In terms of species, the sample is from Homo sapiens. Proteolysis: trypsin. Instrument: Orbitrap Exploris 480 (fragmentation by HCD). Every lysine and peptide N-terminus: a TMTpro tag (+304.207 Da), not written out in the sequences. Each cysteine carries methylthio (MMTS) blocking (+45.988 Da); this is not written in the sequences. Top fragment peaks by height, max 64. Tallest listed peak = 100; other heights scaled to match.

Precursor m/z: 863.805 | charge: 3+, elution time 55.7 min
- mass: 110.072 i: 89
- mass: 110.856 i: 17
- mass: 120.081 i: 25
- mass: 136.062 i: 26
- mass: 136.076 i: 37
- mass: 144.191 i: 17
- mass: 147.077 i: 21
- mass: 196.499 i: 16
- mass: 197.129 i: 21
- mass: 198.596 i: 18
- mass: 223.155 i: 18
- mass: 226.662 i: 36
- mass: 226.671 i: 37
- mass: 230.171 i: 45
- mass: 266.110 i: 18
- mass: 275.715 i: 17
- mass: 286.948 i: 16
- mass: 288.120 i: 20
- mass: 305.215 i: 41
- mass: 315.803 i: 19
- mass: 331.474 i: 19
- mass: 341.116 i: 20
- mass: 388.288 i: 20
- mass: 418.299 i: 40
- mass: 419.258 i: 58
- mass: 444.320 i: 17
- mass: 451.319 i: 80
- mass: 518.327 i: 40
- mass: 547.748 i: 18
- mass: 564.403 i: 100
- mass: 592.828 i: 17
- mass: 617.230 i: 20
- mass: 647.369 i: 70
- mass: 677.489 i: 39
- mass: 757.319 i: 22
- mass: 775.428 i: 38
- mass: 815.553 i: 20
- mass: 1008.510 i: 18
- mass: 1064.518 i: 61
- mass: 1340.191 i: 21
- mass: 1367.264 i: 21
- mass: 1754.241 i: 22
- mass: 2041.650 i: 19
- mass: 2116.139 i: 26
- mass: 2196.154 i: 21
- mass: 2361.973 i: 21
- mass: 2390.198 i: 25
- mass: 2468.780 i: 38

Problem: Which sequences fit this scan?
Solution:
1. NVEQSSDLQDQLNHLLK, secure

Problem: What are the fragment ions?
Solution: 110.072 (Imm-H), 305.215 (cleaved tag), 419.258 (b1), 451.319 (y1), 518.327 (b2), 564.403 (y2), 647.369 (b3), 677.489 (y3), 775.428 (b4), 1064.518 (b7)